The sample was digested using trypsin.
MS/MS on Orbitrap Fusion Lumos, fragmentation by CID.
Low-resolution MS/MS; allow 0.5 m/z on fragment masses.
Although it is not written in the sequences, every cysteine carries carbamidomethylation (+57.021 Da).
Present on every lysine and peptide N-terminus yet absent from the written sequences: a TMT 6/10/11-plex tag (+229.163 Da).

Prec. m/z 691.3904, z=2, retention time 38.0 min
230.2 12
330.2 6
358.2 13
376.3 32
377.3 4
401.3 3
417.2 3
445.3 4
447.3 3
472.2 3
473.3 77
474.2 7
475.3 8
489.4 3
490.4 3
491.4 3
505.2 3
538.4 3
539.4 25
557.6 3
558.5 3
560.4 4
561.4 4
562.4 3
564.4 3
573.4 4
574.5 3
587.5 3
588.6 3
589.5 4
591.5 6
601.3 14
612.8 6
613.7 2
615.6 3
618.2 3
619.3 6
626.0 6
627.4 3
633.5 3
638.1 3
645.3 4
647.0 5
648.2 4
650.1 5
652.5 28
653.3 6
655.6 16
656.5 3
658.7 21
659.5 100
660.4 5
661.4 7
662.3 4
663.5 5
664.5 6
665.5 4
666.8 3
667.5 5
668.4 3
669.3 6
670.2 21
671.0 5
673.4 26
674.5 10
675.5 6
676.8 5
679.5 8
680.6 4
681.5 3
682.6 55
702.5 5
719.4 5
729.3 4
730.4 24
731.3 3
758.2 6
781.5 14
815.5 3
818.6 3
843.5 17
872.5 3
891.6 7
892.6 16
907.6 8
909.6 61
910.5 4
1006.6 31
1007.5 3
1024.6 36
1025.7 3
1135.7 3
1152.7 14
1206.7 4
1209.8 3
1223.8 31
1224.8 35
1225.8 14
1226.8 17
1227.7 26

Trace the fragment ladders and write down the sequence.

Taking the precursor at m/z 691.3904 with its charge of 2+, we get a neutral mass of 1380.766 Da.

y ions, from the C-terminus, starting at water plus a proton (19.018):
y1 376.3: +357.3 = K(+229.16)
y2 539.4: +163.1 = Y
y3 652.5: +113.1 = L/I
y4 781.5: +129.0 = E
y5 909.6: +128.1 = Q
y6 1024.6: +115.0 = D
From the final y ion to the whole peptide (MH+): 357.2 = Q with the terminal +229.16

Starting from a proton (1.007), the b series reads from the N-terminus:
b1 358.2: +357.2 = Q with the terminal +229.16
b2 473.3: +115.1 = D
b3 601.3: +128.0 = Q
b4 730.4: +129.1 = E
b5 843.5: +113.1 = L/I
b6 1006.6: +163.1 = Y
Last b ion to MH+ minus water: 357.2 = K(+229.16)

The peptide that matches is QDQELYK, with a calculated mass of 1380.765 Da. Note that the steps do not separate L from I.

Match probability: 99%
Peak assignments: 473.3 is b2, 909.6 is y5, 682.6 is prec-H2O++, 1024.6 is y6, 376.3 is y1, 1006.6 is b6, 652.5 is y3, 539.4 is y2, 730.4 is b4, 843.5 is b5, 892.6 is y5-NH3, 781.5 is y4, 601.3 is b3, 358.2 is b1, 474.2 is b2 iso1, 891.6 is y5-H2O, 330.2 is a1, 653.3 is y3 iso1, 702.5 is a4, 445.3 is a2, 377.3 is y1 iso1, 573.4 is a3, 910.5 is y5 iso1, 815.5 is a5, 731.3 is b4 iso1, 1025.7 is y6 iso1